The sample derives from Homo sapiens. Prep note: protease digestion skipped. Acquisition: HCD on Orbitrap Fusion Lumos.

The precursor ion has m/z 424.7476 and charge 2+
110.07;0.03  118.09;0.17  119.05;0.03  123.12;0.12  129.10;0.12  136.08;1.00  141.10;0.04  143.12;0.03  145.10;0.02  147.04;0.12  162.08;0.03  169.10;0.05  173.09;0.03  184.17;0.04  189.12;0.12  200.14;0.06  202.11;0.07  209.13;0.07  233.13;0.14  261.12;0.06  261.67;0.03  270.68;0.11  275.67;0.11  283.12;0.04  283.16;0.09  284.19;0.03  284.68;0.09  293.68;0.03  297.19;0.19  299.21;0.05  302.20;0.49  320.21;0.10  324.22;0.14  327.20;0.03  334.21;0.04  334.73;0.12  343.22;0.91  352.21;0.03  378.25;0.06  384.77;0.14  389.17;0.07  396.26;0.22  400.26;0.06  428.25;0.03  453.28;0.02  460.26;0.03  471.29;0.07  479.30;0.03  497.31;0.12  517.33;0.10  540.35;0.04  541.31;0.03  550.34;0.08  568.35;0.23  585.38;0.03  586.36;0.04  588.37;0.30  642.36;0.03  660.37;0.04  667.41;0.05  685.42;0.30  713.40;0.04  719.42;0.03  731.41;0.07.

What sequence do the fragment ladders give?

The precursor has m/z 424.7476 and charge 2+, which gives a neutral mass of 847.481 Da.

Beginning at water plus a proton (19.018), read the y ions from the C-terminus:
y1 118.09: +99.07 = V
y2 189.12: +71.03 = A
y(n) 517.33: +328.21 = an unread stretch
y(n) 588.37: +71.04 = A
y(n) 685.42: +97.05 = P
Last y ion to whole peptide (MH+): 163.07 = Y

b-ion ladder, read starting at the N-terminus, from a single proton (1.007):
b2 261.12: +260.11 = tentatively L/I + M(+15.99), or P + Y, order unknown
b4 460.26: +199.14 = tentatively A + K, order unknown
b6 660.37: +200.11 = tentatively L/I + S, or T + V, order unknown
b7 731.41: +71.04 = A
From the final b ion to the full peptide (MH+, water subtracted): 99.07 = V

Between the cleavages of b 460.26 and y 517.33, by the precursor mass: 128.09 = K

The steps fix YPAK<200.11>AV, where a mass stands for residues that they leave open.

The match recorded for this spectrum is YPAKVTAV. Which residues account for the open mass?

200.11 Da is VT, whose residues add up to 200.116.
The whole peptide comes to 847.480 Da, against 847.481 measured.

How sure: firm, 99%
Interpreted peaks: 136.08 imm Y, 343.22 y7++, 588.37 y6, 685.42 y7, 568.35 internal PAKVTA, 396.26 internal PAKV, 297.19 internal PAK, 118.09 y1, 233.13 a2, 497.31 internal PAKVT, 189.12 y2, 517.33 y5, 731.41 b7, 200.14 internal AK, 400.26 internal AKVT, 261.12 b2, 169.10 internal PA, 299.21 internal AKV, 667.41 y7-H2O, 334.21 y7-H2O++, 141.10 internal PA-CO, 660.37 b6, 713.40 b7-H2O, 541.31 b5-H2O, 173.09 internal TA, 642.36 b6-H2O, 460.26 b4, 145.10 internal TA-CO